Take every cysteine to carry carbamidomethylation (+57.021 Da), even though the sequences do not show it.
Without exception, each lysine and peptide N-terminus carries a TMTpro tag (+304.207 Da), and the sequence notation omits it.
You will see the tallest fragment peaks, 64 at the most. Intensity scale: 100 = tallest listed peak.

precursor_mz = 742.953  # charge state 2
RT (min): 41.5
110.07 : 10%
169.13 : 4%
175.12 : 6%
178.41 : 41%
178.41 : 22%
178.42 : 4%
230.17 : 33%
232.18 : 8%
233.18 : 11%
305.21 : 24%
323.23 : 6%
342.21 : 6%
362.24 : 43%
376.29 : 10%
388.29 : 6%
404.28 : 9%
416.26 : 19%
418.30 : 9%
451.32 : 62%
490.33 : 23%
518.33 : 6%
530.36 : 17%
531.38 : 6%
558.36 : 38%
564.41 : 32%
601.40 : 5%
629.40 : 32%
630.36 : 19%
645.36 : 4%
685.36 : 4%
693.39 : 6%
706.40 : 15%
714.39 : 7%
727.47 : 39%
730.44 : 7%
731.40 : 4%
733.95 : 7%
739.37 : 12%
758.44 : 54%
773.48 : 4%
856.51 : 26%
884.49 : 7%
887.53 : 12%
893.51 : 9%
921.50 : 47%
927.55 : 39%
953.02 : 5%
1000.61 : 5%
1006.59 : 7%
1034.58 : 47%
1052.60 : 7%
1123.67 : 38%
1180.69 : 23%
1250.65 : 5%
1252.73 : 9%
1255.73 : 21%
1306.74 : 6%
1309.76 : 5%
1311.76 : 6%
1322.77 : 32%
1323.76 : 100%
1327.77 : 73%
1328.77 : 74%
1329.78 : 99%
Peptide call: GPVAEYLK (99%)
Calculated monoisotopic mass: 1483.8896 Da; Bonds covered: 6 of 7; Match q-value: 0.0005; Protein: Adenylyl cyclase-associated protein 1 (CAP1, Q01518); Location: 53-60; Measured neutral mass: 1483.891 Da; Specificity: one end was not made by the enzyme
Annotation:
y1 451.32
y2 564.41
y3 727.47
y4 856.51
y5 927.55
y7 1123.67
b1 362.24
b3 558.36
b4 629.40
b5 758.44
b6 921.50
b7 1034.58
a3 530.36
a4 601.40
a5 730.44
a6 893.51
a7 1006.59
precursor-H2O^2 733.95
tag ion 305.21

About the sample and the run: Material from Homo sapiens was analysed. Sample details: strain: HCT116; material: cell lysate; extract: soluble fraction after 48-58 °C heat gradient; multiplexed treatments: water control, O-acetyl-ADP-ribose, ADP-ribose, nicotinamide, NAD, AMP (1 mM each). Digestion was done with trypsin. Run on Orbitrap Fusion Lumos, fragmented with HCD.